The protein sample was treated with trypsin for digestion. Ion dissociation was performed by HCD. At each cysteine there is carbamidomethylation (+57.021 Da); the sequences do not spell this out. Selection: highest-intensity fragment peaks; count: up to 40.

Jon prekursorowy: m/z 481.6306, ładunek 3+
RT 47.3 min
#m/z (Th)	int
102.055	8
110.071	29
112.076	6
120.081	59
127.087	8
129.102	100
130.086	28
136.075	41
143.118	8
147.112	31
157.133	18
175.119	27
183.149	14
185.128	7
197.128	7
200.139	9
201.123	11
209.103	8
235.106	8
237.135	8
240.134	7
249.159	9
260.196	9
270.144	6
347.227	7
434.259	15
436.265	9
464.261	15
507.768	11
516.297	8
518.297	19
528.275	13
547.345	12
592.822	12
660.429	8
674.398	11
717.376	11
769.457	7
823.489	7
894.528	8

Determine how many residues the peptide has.
It contains 13 residues.

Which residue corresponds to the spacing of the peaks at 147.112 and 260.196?
It works out to 113.084, which fits leucine or isoleucine (L/I) (residue mass 113.084).

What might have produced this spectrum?
LAKVHAYIISSLK (99%)

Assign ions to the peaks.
{"y1 +K": 147.112, "y2 +L": 260.196, "y3 +S": 347.227, "y4 +S": 434.259, "y5 +I": 547.345, "y6 +I": 660.429, "y7 +Y": 823.489, "y8 +A": 894.528, "y9²⁺ +H": 516.297, "b2 +LA": 185.128, "y1-H2O": 129.102, "y1-NH3": 130.086, "a2": 157.133, "internal AKVH": 436.265, "H immonium": 110.071, "Y immonium": 136.075}

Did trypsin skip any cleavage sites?
Yes, 1: after K3.

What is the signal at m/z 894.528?
Identity of m/z 894.528: y8 - the last 8 residues (AYIISSLK), charge 1+.

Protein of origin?
EH domain-containing protein 3 (EHD3, Q9NZN3), residues 303 to 315; it is shared, with other genes numbering 1.

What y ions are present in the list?
y1, y2, y3, y4, y5, y6, y7, y8 and y9.